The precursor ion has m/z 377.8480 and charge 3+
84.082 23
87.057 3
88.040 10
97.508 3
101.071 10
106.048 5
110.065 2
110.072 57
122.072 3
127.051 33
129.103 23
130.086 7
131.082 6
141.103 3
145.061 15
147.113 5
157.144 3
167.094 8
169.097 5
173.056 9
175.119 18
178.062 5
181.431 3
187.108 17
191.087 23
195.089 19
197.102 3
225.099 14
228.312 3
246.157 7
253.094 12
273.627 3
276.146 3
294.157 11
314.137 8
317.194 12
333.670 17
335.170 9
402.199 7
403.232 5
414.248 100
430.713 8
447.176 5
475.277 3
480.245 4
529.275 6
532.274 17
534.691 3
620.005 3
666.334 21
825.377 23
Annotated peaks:
88.04	imm D
110.07	imm H
141.10	internal-PA-CO
145.06	a2
167.09	internal-GH-CO
169.10	internal-PA
173.06	b2
175.12	y1
195.09	internal-GH
225.10	internal-HD-CO
246.16	y2
253.09	internal-HD
294.16	internal-VGH
317.19	y3
333.67	y6++
402.20	y7++
414.25	y4
430.71	y8++
447.18	internal-GHHD
480.25	y9++
529.28	y5
666.33	y6
Proposed sequence: GDVGHHDPAAR
Match confidence: firm, 99%
Intensity explained: 59%
Protein's organism: Streptomyces rimosus
Residues whose order the peaks leave open: G1-D2

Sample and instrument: This one is from Streptomyces rimosus subsp. rimosus. Sample conditions: material: cells. Cleavage enzyme: trypsin. Instrument of acquisition: Q Exactive HF. Charge deconvolution was applied to those fragments whose charge was readable.